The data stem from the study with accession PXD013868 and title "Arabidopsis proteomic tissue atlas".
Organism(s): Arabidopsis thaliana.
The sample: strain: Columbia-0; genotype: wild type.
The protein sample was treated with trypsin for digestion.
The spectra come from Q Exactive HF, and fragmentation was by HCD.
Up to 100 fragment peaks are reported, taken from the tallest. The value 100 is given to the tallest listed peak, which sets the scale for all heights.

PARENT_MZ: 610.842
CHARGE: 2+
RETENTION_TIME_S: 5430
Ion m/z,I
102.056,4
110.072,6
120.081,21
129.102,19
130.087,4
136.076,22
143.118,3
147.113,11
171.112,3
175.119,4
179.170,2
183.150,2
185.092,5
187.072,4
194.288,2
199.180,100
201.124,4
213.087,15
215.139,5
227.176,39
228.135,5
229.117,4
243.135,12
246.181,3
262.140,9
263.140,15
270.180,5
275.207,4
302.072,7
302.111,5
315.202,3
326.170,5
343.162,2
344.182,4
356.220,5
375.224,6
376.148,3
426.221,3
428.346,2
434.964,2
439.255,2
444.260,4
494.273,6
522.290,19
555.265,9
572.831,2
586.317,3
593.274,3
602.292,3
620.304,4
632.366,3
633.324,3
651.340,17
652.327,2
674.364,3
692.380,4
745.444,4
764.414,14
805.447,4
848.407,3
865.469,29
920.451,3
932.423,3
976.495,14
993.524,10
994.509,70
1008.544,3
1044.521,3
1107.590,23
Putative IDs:
1. ILETIEFLDK, confident
Chemical formula: C57H93N11O18
Calculated monoisotopic mass: 1219.6700 Da
Cleavages seen: 9 of 9
Neutral mass: 1219.669 Da
Fragment matches:
m/z 102.056: imm(E)
m/z 120.081: imm(F)
m/z 129.102: y1-H2O
m/z 130.087: y1-NH3
m/z 147.113: y1
m/z 199.180: a2
m/z 201.124: int LD-CO
m/z 215.139: int TI
m/z 227.176: b2
m/z 229.117: int LD
m/z 243.135: int LE
m/z 262.140: y2
m/z 326.170: y5²⁺
m/z 344.182: int LET
m/z 356.220: b3
m/z 375.224: y3
m/z 439.255: b4-H2O
m/z 522.290: y4
m/z 633.324: y5-H2O
m/z 651.340: y5
m/z 764.414: y6
m/z 865.469: y7
m/z 976.495: y8-H2O
m/z 994.509: y8
m/z 1107.590: y9